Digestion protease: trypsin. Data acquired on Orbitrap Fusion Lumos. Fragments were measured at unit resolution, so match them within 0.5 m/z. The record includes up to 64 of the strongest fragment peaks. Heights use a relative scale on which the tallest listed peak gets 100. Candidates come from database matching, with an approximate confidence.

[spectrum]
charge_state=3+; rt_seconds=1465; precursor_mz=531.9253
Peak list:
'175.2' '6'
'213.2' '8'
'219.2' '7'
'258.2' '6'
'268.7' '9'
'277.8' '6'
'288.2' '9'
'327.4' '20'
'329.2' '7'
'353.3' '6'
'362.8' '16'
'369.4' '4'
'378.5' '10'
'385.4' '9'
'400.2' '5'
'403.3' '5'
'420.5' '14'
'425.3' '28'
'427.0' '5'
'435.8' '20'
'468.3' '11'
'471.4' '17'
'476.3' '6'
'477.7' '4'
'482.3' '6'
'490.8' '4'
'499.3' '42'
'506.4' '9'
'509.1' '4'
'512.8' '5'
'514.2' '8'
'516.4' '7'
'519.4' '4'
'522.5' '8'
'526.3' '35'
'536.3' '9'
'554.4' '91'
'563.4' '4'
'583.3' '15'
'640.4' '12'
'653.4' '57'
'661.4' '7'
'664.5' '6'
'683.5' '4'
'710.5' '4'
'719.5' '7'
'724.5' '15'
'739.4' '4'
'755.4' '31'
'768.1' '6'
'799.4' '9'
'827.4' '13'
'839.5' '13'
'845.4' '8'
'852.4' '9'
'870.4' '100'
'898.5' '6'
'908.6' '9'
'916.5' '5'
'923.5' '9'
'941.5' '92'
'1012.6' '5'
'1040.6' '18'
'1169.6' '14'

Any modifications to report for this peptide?
No.

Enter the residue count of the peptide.
14 amino acid residues.

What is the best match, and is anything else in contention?
RPVDDGDDAVEHLR
Confidence in the match: confident, 99%

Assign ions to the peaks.
175.2,y1
213.2,y3²⁺
277.8,y4²⁺
288.2,y2
327.4,y5²⁺
353.3,b3
362.8,y6²⁺
369.4,b7-H2O²⁺
378.5,b7²⁺
420.5,y7²⁺
425.3,y3
435.8,b8²⁺
468.3,b4
471.4,b9²⁺
506.4,y9²⁺
526.3,parent-H2O³⁺
536.3,y4-H2O
554.4,y4
583.3,b5
640.4,b6
653.4,y5
719.5,y13²⁺
724.5,y6
755.4,b7
839.5,y7
852.4,b8-H2O
870.4,b8
923.5,b9-H2O
941.5,b9
1040.6,b10
1169.6,b11